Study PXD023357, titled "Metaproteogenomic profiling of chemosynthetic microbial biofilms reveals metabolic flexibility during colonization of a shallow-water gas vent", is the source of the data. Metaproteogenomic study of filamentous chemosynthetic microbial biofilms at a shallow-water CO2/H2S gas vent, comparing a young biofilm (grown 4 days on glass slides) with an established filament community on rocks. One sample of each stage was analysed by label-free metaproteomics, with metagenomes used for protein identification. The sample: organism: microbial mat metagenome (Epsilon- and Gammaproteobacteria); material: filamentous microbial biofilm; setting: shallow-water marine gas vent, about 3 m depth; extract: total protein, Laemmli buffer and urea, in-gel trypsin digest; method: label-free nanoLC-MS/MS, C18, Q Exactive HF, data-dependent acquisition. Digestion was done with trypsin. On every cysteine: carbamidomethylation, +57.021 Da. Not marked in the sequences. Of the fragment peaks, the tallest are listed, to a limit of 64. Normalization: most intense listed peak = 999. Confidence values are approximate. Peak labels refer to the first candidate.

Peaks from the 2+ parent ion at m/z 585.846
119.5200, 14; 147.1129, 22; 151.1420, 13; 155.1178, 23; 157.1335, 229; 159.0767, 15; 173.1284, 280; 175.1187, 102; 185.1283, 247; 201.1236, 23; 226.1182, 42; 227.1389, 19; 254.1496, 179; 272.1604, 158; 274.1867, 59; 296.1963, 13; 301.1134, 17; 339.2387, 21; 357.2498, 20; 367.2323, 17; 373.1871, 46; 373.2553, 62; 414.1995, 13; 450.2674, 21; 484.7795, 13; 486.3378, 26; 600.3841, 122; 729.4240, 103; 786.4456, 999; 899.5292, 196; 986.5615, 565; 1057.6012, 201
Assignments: 786.4456: y7; 986.5615: y9; 173.1284: internal SI-28; 185.1283: b2; 157.1335: a2; 1057.6012: y10; 899.5292: y8; 254.1496: b3-18; 272.1604: b3; 600.3841: y5; 729.4240: y6; 175.1187: y1; 373.2553: y3; 274.1867: y2; 486.3378: y4; 201.1236: internal SI; 450.2674: y8^2; 301.1134: internal GEN; 367.2323: b4-18; 159.0767: internal AS; 414.1995: internal IGEN; 484.7795: y9-18^2
Proposed peptides:
1. IASIGENLVVR (firm)
Elemental formula: C51H91N15O16 | Monoisotopic mass: 1169.6768 Da | Explained intensity: 94%